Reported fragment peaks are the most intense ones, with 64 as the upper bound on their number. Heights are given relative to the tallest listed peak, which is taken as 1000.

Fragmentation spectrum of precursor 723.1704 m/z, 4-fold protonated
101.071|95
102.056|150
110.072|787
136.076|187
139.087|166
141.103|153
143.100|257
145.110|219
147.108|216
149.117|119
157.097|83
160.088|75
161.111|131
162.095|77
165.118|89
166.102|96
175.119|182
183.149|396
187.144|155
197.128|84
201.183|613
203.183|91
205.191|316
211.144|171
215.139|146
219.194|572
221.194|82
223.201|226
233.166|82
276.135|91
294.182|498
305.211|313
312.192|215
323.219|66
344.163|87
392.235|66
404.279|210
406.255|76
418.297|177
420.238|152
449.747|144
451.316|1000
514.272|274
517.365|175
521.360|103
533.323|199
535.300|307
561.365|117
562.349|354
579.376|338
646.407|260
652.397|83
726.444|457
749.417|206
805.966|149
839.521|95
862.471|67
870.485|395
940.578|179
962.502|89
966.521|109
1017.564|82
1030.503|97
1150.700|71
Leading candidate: (itraq8)-TEPLQRPVGNTIEPITLFQK(itraq8) [0.99]
Mass error: -2.1 ppm
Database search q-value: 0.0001
From protein: Microtubule-associated protein 1B (A0A3Q1GYT1)
Residues: 392-411
Protein's organism: Acanthochromis polyacanthus
Observed mass: 2888.652 Da
Residues whose order the peaks leave open: P3-T11, P14-I15
Fragment assignments: 451.316 = y1 | 579.376 = y2 | 726.444 = y3 | 839.521 = y4 | 940.578 = y5 | 1150.700 = y7 | 406.255 = b1 | 535.300 = b2 | 749.417 = b11^2 | 805.966 = b12^2 | 870.485 = b13^2 | 561.365 = y2-H2O | 562.349 = y2-NH3 | 1017.564 = b16-NH3^2 | 294.182 = internal-PIT-H2O | 312.192 = internal-PIT | 101.071 = Q immonium | 102.056 = E immonium | 305.211 = whole tag

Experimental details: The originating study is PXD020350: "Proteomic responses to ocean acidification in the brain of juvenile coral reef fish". In terms of species, the sample is from Acanthochromis polyacanthus. Recorded for this sample: material: whole brain; time: juvenile, 5 weeks old; extract: protein, tryptic peptides, SCX fractionated; mixed channels: control and elevated CO2 (short-term, long-term, inter-generational) for sensitive and tolerant parental phenotypes. The enzyme used for digestion was trypsin. The mass spectrometer was Q Exactive HF.